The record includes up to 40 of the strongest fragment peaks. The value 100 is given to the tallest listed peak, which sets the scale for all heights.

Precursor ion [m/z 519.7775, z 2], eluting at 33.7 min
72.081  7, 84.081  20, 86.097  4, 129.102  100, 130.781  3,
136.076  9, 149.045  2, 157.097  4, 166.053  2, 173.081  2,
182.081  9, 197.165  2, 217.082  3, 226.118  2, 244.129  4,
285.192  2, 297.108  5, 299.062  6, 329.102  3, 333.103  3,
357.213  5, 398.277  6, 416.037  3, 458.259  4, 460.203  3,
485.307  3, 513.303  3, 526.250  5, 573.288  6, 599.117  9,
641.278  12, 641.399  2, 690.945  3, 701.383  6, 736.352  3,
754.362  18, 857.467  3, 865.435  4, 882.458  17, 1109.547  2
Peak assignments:
m/z 182.08: y1
m/z 297.11: y2
m/z 526.25: y4
m/z 641.28: y5
m/z 754.36: y6
m/z 882.46: y7
m/z 157.10: b2
m/z 285.19: b3
m/z 398.28: b4
m/z 513.30: b5
m/z 641.40: b6
m/z 857.47: b8
m/z 736.35: y6-H2O
m/z 865.44: y7-NH3
m/z 129.10: a2
m/z 485.31: a5
m/z 217.08: TD internal
m/z 244.13: DK internal
m/z 357.21: KID internal
m/z 458.26: IDKT internal
m/z 460.20: DKTD internal
m/z 72.08: V immonium
m/z 84.08: K-NH3 immonium
m/z 86.10: L/I immonium
m/z 136.08: Y immonium
Peptide: GVKIDKTDY
Confidence: secure, 99%
Modified residues: none
Molecular formula: C46H75N11O16
Intensity explained: 83%
Backbone bonds with an ion: 7 of 8
Measured neutral mass: 1037.540 Da
Residues the ladder does not order: G1-V2

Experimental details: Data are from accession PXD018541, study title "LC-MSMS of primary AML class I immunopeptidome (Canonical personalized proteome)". Organism of origin: Homo sapiens. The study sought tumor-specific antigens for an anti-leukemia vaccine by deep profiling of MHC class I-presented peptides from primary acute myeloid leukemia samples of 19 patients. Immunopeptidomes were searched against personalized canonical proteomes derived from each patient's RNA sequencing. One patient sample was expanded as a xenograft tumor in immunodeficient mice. The sample: material: leukemic blasts; clinical group: acute myeloid leukemia; extract: MHC class I peptides. The samples were not digested with a protease. For these measurements the instrument was Q Exactive HF.